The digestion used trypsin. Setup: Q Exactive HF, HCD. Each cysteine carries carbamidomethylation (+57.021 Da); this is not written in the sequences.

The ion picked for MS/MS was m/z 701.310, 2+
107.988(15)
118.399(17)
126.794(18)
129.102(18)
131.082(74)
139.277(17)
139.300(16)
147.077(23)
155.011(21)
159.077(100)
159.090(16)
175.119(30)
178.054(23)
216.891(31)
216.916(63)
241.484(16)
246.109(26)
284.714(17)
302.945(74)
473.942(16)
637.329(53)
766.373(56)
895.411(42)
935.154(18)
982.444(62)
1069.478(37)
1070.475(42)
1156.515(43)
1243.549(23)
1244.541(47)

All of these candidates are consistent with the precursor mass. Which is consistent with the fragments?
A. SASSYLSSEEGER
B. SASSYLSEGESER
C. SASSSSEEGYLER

Candidate C, SASSSSEEGYLER. Matched b and y ions stand at 6 for A, 6 for B and 10 for C.

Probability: 99%
Annotated peaks: 131.082 a2, 159.077 b2, 175.119 y1, 246.109 b3, 637.329 y5, 766.373 y6, 895.411 y7, 982.444 y8, 1069.478 y9, 1070.475 y9 isotope, 1156.515 y10, 1243.549 y11